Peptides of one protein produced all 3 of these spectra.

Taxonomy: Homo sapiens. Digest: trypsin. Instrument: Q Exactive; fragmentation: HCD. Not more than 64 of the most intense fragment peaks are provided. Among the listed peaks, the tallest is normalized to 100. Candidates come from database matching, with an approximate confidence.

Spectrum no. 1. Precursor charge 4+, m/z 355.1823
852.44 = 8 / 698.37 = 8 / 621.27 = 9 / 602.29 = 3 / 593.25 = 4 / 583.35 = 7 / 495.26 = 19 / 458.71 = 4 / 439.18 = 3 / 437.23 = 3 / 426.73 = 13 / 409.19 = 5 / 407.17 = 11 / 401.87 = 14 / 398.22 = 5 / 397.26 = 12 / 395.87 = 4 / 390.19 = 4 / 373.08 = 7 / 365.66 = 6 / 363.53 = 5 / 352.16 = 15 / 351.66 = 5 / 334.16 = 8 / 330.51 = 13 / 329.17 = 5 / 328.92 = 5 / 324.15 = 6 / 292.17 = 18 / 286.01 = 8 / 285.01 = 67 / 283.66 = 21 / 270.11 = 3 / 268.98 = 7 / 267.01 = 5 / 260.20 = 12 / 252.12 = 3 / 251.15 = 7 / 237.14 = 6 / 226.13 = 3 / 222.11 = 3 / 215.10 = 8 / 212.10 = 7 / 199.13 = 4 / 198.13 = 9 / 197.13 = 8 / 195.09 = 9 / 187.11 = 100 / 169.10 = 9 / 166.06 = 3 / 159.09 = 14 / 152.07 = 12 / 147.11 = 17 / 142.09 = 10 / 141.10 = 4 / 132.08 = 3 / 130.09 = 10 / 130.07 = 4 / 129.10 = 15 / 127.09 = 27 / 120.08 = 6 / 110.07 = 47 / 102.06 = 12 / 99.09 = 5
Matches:
- DVDVHGPDWHLK | almost certain
Ions assigned: y1+ = 147.11, y2+ = 260.20, y3+ = 397.26, y3++ = 199.13, y4+ = 583.35, y4++ = 292.17, y5+ = 698.37, y6++ = 398.22, y7+ = 852.44, y7++ = 426.73, y8++ = 495.26, y8+++ = 330.51, y9+++ = 363.53, y10+++ = 401.87, b2+ = 215.10, y1-H2O+ = 129.10, y1-NH3+ = 130.09, y4-NH3++ = 283.66, b7-H2O++ = 351.66, a2+ = 187.11, internal-HG = 195.09, internal-VH = 237.14, internal-HL = 251.15, internal-WH = 324.15, internal-DVH = 352.16, internal-HGPD = 407.17, internal-DVHG = 409.19, internal-WHL = 437.23, imm(H) = 110.07, imm(W) = 159.09

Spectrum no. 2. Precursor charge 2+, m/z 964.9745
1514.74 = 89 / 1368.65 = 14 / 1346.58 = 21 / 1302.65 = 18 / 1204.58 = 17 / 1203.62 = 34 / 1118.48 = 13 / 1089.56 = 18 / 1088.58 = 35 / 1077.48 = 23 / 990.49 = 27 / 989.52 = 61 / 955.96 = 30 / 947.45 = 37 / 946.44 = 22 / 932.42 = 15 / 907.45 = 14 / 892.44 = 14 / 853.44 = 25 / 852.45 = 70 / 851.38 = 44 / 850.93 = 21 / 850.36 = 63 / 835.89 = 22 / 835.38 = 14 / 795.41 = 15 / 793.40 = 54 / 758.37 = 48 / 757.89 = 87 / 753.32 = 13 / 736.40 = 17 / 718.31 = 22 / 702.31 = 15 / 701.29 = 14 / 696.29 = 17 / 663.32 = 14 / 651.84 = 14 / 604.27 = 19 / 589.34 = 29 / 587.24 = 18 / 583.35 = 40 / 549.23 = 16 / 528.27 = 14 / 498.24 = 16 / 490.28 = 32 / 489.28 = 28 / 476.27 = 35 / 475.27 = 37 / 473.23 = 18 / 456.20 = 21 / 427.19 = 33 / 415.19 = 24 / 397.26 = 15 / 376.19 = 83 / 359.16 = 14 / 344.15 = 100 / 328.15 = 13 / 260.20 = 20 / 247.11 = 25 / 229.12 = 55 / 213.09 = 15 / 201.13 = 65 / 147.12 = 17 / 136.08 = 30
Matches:
- DIDAPDVDVHGPDWHLK | almost certain
Ions assigned: y1+ = 147.12, y2+ = 260.20, y3+ = 397.26, y4+ = 583.35, y7+ = 852.45, y8+ = 989.52, y9+ = 1088.58, y10+ = 1203.62, y11++ = 651.84, y13+ = 1514.74, y13++ = 757.89, y14++ = 793.40, y15++ = 850.93, y16++ = 907.45, b2+ = 229.12, b3+ = 344.15, b4+ = 415.19, b10+ = 1077.48, b13+ = 1346.58, b15++ = 835.38, a2+ = 201.13, precursor-H2O++ = 955.96, internal-PD = 213.09, internal-PDVD = 427.19, internal-GPDW = 456.20, internal-PDVDVH = 663.32

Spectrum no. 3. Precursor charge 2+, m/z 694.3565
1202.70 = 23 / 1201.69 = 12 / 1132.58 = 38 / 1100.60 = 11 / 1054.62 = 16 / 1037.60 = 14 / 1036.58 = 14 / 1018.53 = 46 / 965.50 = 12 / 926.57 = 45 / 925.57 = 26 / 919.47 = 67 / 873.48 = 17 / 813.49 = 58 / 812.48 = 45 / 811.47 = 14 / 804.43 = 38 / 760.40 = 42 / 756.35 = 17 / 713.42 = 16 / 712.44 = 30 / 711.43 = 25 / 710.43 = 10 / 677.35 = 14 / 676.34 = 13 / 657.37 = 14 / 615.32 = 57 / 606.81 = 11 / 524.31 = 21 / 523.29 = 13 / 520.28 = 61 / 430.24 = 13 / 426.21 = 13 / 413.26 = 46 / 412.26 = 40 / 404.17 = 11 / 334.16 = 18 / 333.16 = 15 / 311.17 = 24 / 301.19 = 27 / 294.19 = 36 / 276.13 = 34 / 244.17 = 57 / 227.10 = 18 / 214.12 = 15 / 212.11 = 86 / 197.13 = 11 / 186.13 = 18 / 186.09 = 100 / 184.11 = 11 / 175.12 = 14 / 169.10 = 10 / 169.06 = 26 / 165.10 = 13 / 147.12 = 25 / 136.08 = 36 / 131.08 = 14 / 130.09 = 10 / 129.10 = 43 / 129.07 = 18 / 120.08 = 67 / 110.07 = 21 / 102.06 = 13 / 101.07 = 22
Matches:
- SAPNVDFNLEGPK | almost certain
Ions assigned: y1+ = 147.12, y2+ = 244.17, y3+ = 301.19, y4+ = 430.24, y6+ = 657.37, y7+ = 804.43, y8+ = 919.47, y9+ = 1018.53, y10+ = 1132.58, y11++ = 615.32, y1-H2O+ = 129.10, y1-NH3+ = 130.09, y11-NH3++ = 606.81, a2+ = 131.08, internal-PNV = 311.17, internal-PNVD = 426.21, imm(E) = 102.06, imm(F) = 120.08

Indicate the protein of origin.
Neuroblast differentiation-associated protein AHNAK (AHNAK, Q09666).